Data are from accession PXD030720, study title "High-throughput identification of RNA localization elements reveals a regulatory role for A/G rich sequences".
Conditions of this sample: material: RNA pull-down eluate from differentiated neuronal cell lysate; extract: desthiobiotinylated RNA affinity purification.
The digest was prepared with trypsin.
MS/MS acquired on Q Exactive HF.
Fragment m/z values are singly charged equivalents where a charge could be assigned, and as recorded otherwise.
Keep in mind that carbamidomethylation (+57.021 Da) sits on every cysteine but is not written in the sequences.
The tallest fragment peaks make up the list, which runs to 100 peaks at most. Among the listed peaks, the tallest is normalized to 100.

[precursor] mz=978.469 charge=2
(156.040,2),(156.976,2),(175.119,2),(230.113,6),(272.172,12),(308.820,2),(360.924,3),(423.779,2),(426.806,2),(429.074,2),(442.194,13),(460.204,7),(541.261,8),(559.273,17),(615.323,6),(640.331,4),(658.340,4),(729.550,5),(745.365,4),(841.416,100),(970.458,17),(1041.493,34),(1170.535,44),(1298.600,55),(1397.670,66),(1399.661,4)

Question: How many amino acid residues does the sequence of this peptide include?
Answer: It has 18 residues.

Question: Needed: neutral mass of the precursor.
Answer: By the relation M = (m/z − 1.00728) × 2, M is 1954.923 Da.

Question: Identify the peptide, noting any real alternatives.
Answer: ETTQVVQEAEPESGAQPR (99%)

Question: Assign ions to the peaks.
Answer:
| m/z | ion |
|---|---|
| 841.416 | y8 |
| 1397.670 | y13 |
| 1298.600 | y12 |
| 1170.535 | y11 |
| 1041.493 | y10 |
| 559.273 | b5 |
| 970.458 | y9 |
| 442.194 | b4-H2O |
| 272.172 | y2 |
| 541.261 | b5-H2O |
| 460.204 | b4 |
| 615.323 | y6 |
| 230.113 | internal-TQ |
| 658.340 | b6 |
| 640.331 | b6-H2O |
| 175.119 | y1 |

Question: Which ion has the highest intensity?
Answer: m/z 841.416 is identified as y8, representing the last 8 residues (PESGAQPR), charge 1+.

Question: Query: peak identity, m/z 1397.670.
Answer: Identity of m/z 1397.670: y13 - the last 13 residues (VQEAEPESGAQPR), charge 1+.

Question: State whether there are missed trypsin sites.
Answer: It has none.

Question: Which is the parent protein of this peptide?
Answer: Protein PRRC2C (Prrc2c, Q3TLH4), residues 616 to 633.